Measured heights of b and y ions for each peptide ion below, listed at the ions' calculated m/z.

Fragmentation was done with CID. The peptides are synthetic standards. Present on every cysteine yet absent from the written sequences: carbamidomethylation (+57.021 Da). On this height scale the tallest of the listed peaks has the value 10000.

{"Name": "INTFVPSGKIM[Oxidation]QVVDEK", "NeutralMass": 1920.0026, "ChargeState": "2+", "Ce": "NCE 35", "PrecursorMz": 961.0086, "msms": [[1774.904, 100, "b(16)"], [1645.862, 1200, "b(15)"], [1530.835, 300, "b(14)"], [1445.767, 600, "y(13)"], [1431.766, 300, "b(13)"], [1346.698, 10000, "y(12)"], [1249.646, 300, "y(11)"], [1204.639, 100, "b(11)"], [1162.614, 400, "y(10)"], [1105.592, 100, "y(9)"], [1057.604, 300, "b(10)"], [977.497, 300, "y(8)"], [944.520, 100, "b(9)"], [904.467, 400, "y(16)^2"], [887.956, 300, "b(16)^2"], [864.413, 400, "y(7)"], [847.445, 900, "y(15)^2"], [796.921, 300, "y(14)^2"], [723.387, 600, "y(13)^2"], [717.378, 100, "y(6)"], [673.853, 1100, "y(12)^2"], [589.319, 200, "y(5)"], [575.319, 600, "b(5)"], [529.306, 200, "b(10)^2"], [490.251, 300, "y(4)"], [476.250, 300, "b(4)"], [391.182, 400, "y(3)"], [329.182, 200, "b(3)"], [276.155, 100, "y(2)"]]}

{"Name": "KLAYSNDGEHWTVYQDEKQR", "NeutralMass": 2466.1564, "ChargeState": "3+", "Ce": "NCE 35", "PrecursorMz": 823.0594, "msms": [[1489.718, 200, "y(11)"], [1402.639, 200, "b(12)"], [1352.659, 700, "y(10)"], [1301.591, 100, "b(11)"], [1170.038, 6499, "y(19)^2"], [1166.580, 2800, "y(9)"], [1147.030, 500, "b(19)^2"], [1115.512, 1300, "b(10)"], [1113.496, 10000, "y(18)^2"], [1083.000, 200, "b(18)^2"], [1077.977, 4500, "y(17)^2"], [1065.532, 1899, "y(8)"], [1018.953, 1400, "b(17)^2"], [996.446, 3999, "y(16)^2"], [978.453, 1000, "b(9)"], [966.464, 3501, "y(7)"], [954.432, 1801, "b(16)^2"], [952.930, 1200, "y(15)^2"], [896.918, 600, "b(15)^2"], [895.908, 1200, "y(14)^2"], [849.410, 500, "b(8)"], [838.395, 2700, "y(13)^2"], [832.889, 300, "b(14)^2"], [809.884, 700, "y(12)^2"], [803.401, 1700, "y(6)"], [792.389, 2800, "b(7)"], [751.357, 1600, "b(13)^2"], [745.363, 2100, "y(11)^2"], [701.823, 1600, "b(12)^2"], [677.362, 2000, "b(6)"], [675.342, 1400, "y(5)"], [651.299, 1400, "b(11)^2"], [583.794, 200, "y(9)^2"], [563.319, 400, "b(5)"], [560.315, 2200, "y(4)"], [558.259, 1200, "b(10)^2"], [533.270, 300, "y(8)^2"], [489.730, 200, "b(9)^2"], [483.736, 700, "y(7)^2"], [476.287, 200, "b(4)"], [431.272, 800, "y(3)"], [425.209, 100, "b(8)^2"], [402.204, 400, "y(6)^2"], [339.184, 100, "b(6)^2"], [338.175, 200, "y(5)^2"], [313.223, 300, "b(3)"], [303.178, 300, "y(2)"]]}

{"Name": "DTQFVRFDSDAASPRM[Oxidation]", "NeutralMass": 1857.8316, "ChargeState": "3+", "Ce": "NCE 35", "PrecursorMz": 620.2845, "msms": [[1282.570, 100, "b(11)"], [1211.533, 300, "b(10)"], [1096.506, 300, "b(9)"], [1009.474, 600, "b(8)"], [894.447, 300, "b(7)"], [872.410, 600, "y(15)^2"], [850.372, 600, "y(8)"], [847.400, 700, "b(15)^2"], [821.886, 1801, "y(14)^2"], [769.350, 200, "b(14)^2"], [763.340, 1000, "y(7)"], [757.856, 3601, "y(13)^2"], [747.378, 700, "b(6)"], [720.823, 5601, "b(13)^2"], [684.322, 2400, "y(12)^2"], [677.307, 10000, "b(12)^2"], [648.313, 1700, "y(6)"], [641.789, 8999, "b(11)^2"], [634.788, 2400, "y(11)^2"], [606.270, 2400, "b(10)^2"], [591.277, 1400, "b(5)"], [577.276, 7798, "y(5)"], [556.737, 700, "y(10)^2"], [548.757, 2700, "b(9)^2"], [506.239, 8999, "y(4)"], [505.241, 900, "b(8)^2"], [492.209, 900, "b(4)"], [483.203, 200, "y(9)^2"], [425.690, 500, "y(8)^2"], [419.207, 4700, "y(3)"], [382.174, 300, "y(7)^2"], [374.193, 200, "b(6)^2"], [345.140, 500, "b(3)"], [324.660, 200, "y(6)^2"], [322.154, 100, "y(2)"], [289.142, 200, "y(5)^2"], [253.623, 200, "y(4)^2"], [217.082, 200, "b(2)"]]}

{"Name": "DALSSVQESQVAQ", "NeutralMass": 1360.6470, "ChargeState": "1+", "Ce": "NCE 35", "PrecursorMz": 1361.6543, "msms": [[1215.585, 4199, "b(12)"], [1175.590, 300, "y(11)"], [1144.548, 10000, "b(11)"], [1062.506, 300, "y(10)"], [1045.480, 1400, "b(10)"], [975.474, 100, "y(9)"], [917.421, 500, "b(9)"], [830.389, 1000, "b(8)"], [789.374, 600, "y(7)"], [701.346, 200, "b(7)"], [661.315, 100, "y(6)"], [573.288, 100, "b(6)"]]}

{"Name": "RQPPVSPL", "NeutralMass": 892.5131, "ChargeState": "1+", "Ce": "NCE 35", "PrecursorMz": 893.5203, "msms": [[762.426, 700, "b(7)"], [737.419, 300, "y(7)"], [665.373, 1000, "b(6)"], [609.361, 10000, "y(6)"], [578.341, 500, "b(5)"], [512.308, 500, "y(5)"], [479.272, 100, "b(4)"], [316.187, 200, "y(3)"], [285.167, 600, "b(2)"]]}

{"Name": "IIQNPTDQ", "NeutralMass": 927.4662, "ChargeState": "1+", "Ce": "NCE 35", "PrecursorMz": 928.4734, "msms": [[815.389, 200, "y(7)"], [782.404, 8999, "b(7)"], [702.305, 3799, "y(6)"], [667.377, 1300, "b(6)"], [574.247, 4800, "y(5)"], [566.330, 300, "b(5)"], [469.277, 2200, "b(4)"], [460.204, 10000, "y(4)"], [363.151, 100, "y(3)"], [355.234, 400, "b(3)"], [262.103, 100, "y(2)"]]}